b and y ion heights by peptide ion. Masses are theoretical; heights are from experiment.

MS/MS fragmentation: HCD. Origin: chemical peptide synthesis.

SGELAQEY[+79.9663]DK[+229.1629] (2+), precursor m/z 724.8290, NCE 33
145.061 180 [b2] | 274.103 999 [b3] | 376.276 440 [y1] | 387.187 330 [b4] | 458.225 280 [b5] | 491.303 350 [y2] | 496.220 220 [y5++] | 531.739 190 [y6++]
586.283 70 [b6] | 588.281 130 [y7++] | 681.313 90 [y9++] | 715.326 400 [b7] | 734.332 579 [y3] | 863.375 559 [y4] | 991.434 40 [y5] | 1062.471 569 [y6]
1175.555 30 [y7]

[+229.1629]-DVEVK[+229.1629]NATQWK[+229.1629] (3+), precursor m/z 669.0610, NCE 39
345.197 999 [b1] | 376.276 859 [y1] | 444.266 260 [b2] | 515.321 240 [b5++] | 562.355 569 [y2] | 572.342 430 [b6++] | 573.308 729 [b3] | 607.861 310 [b7++]
658.385 260 [b8++] | 667.403 200 [y7++] | 672.377 340 [b4] | 690.414 290 [y3] | 716.937 180 [y8++] | 722.414 320 [b9++] | 781.459 80 [y9++] | 791.461 240 [y4]
815.454 80 [b10++] | 830.993 220 [y10++] | 862.498 200 [y5] | 976.541 240 [y6] | 1029.635 70 [b5]

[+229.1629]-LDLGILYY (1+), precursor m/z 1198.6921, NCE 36
343.254 120 [b1] | 345.145 10 [y2] | 458.281 779 [b2] | 571.365 220 [b3] | 628.387 999 [b4] | 741.471 390 [b5] | 854.555 150 [b6] | 1017.618 20 [b7]

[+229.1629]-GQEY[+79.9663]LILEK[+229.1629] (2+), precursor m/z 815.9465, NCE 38
287.192 320 [b1] | 376.276 999 [y1] | 415.250 400 [b2] | 505.318 549 [y2] | 544.293 440 [b3] | 618.402 639 [y3] | 731.486 270 [y4] | 787.323 350 [b4]
844.570 180 [y5] | 900.407 430 [b5] | 1013.491 430 [b6] | 1087.600 80 [y6] | 1126.575 190 [b7] | 1216.643 40 [y7] | 1255.617 190 [b8]

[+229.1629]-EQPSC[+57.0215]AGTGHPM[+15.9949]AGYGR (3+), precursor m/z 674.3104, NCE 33
175.119 263 [y1] | 232.140 79 [y2] | 359.213 342 [b1] | 384.179 263 [y7++] | 395.204 26 [y3] | 452.225 184 [y4] | 452.708 79 [y8++] | 481.219 26 [y9++]
487.271 999 [b2] | 523.262 394 [y5] | 584.324 53 [b3] | 595.772 79 [y12++] | 627.790 289 [b10++] | 670.298 105 [y6] | 671.356 315 [b4] | 767.350 710 [y7]
767.830 53 [y15++] | 831.387 342 [b5] | 902.424 315 [b6] | 904.409 53 [y8] | 959.445 289 [b7] | 961.431 79 [y9] | 1060.493 368 [b8] | 1062.479 53 [y10]
1117.515 946 [b9] | 1119.500 158 [y11] | 1190.537 53 [y12] | 1254.573 105 [b10]

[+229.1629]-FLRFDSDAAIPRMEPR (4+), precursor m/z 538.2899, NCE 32
175.119 68 [y1] | 272.172 738 [y2] | 323.716 57 [b3++] | 377.239 23 [b1] | 393.208 23 [y6++] | 454.763 284 [b5++] | 485.269 23 [y8++] | 490.323 23 [b2]
520.787 238 [y9++] | 532.255 34 [y4] | 540.302 68 [b12+++] | 555.793 238 [b7++] | 578.301 34 [y10++] | 583.982 45 [b13+++] | 591.311 79 [b8++] | 621.817 182 [y11++]
626.830 261 [b9++] | 626.996 999 [b14+++] | 659.347 11 [b15+++] | 679.330 34 [y12++] | 683.372 57 [b10++] | 752.864 34 [y13++]

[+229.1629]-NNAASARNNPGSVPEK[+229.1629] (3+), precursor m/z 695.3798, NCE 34
301.689 140 [y3++] | 344.213 110 [b1] | 376.276 300 [y1] | 457.754 110 [b7++] | 458.256 130 [b2] | 471.777 90 [y7++] | 505.318 60 [y2] | 514.775 120 [b8++]
529.293 80 [b3] | 571.797 240 [b9++] | 600.330 70 [b4] | 602.371 999 [y3] | 620.323 30 [b10++] | 648.834 80 [b11++] | 663.870 70 [y10++] | 687.362 120 [b5]
692.350 300 [b12++] | 699.389 40 [y11++] | 701.440 100 [y4] | 741.884 400 [b13++] | 742.905 190 [y12++] | 758.399 40 [b6] | 778.423 110 [y13++] | 788.472 60 [y5]
813.942 90 [y14++] | 854.932 170 [b15++] | 870.963 140 [y15++] | 942.546 120 [y7] | 1056.589 40 [y8] | 1170.632 40 [y9] | 1482.761 40 [b13]

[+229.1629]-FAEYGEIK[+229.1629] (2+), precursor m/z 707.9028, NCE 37
376.276 879 [y1] | 377.239 819 [b1] | 448.276 480 [b2] | 489.360 609 [y2] | 577.318 999 [b3] | 618.402 180 [y3] | 675.424 609 [y4] | 740.382 360 [b4]
797.403 280 [b5] | 838.487 609 [y5] | 926.446 859 [b6] | 967.530 280 [y6] | 1038.567 500 [y7] | 1039.530 390 [b7]